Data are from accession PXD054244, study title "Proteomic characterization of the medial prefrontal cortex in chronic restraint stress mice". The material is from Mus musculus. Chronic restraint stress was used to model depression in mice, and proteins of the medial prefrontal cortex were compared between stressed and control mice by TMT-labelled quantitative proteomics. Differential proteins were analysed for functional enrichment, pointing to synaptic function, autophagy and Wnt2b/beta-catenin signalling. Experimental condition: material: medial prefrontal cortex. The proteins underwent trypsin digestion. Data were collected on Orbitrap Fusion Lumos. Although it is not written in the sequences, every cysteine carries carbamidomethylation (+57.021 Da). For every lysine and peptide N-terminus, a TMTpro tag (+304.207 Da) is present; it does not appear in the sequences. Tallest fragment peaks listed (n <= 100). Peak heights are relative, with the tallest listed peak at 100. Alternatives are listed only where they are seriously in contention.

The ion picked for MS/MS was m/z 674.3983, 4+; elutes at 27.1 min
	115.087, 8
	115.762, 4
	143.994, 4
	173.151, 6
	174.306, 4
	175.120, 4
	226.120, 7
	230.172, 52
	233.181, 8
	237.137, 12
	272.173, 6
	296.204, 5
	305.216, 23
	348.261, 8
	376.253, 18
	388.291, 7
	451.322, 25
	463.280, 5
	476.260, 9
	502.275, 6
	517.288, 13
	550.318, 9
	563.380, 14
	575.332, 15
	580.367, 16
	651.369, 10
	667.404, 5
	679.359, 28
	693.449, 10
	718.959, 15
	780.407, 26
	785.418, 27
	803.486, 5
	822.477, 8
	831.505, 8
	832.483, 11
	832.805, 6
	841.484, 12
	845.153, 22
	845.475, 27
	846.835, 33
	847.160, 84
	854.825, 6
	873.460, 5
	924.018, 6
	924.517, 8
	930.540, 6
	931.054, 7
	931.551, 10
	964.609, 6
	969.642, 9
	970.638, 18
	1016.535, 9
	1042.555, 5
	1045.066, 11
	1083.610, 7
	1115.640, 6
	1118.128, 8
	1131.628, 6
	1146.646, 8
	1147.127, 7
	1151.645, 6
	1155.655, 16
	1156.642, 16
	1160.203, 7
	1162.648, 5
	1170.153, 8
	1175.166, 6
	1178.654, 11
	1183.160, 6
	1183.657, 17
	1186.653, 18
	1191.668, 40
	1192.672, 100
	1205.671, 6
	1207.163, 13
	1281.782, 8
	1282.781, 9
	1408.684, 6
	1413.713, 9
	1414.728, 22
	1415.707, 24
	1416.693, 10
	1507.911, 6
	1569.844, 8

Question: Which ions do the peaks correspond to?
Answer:
451.322: y1+
580.367: y2+
693.449: y3+
563.380: y4++
718.959: y7++
831.505: y9++
376.253: b1+
463.280: b2+
550.318: b3+
679.359: b4+
780.407: b5+
517.288: b7++
1569.844: b12+
785.418: b12++
1151.645: y15-NH3++
1016.535: b7-NH3+
348.261: a1+
651.369: a4+
305.216: intact tag

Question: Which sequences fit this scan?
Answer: {"ASSETPRPQPVDKLEK": "99%"}

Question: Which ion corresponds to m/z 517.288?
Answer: The m/z 517.288 peak is b7++, meaning the first 7 residues (ASSETPR), charge 2+.